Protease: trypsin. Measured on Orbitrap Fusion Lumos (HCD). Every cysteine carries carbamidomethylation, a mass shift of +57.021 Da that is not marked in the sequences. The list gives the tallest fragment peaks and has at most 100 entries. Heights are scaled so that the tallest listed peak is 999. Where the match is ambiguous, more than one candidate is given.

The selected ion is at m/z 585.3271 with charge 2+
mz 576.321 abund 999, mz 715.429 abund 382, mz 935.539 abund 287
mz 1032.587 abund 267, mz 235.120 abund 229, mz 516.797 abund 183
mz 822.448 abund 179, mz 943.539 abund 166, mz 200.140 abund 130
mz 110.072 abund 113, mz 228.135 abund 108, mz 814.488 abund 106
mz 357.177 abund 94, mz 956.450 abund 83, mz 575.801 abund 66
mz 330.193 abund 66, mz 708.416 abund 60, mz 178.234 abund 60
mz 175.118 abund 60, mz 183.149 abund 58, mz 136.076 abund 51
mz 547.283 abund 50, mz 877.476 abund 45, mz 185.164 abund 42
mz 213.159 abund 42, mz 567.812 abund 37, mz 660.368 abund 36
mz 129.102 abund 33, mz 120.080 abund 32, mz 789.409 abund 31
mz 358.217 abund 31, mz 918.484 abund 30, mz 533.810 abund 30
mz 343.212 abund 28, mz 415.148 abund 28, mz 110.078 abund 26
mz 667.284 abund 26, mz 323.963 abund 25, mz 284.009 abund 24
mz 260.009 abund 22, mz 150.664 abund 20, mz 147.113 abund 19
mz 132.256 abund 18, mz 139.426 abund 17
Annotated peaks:
175.118 → y1 +R
708.416 → y6
822.448 → y7 +N
935.539 → y8 +L
1032.587 → y9 +P
516.797 → y9²⁺
235.120 → b2 +HP
330.193 → b3-H2O
576.321 → precursor-H2O²⁺
110.072 → immonium H
136.076 → immonium Y
Rank 1: HPLNGLSLYR (confidence 0.99)
Modifications: none | Theoretical neutral mass: 1168.6353 Da | Cleavages seen: 5 of 9 | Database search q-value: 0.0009 | Neutral mass: 1168.640 Da | Order not shown by the fragments: G5-Y9
Apparently also in the isolation window: NIEVPFKPAR [z=2] - b2 228.135, y3 343.212, b3 357.177, y6 715.429, y8 943.539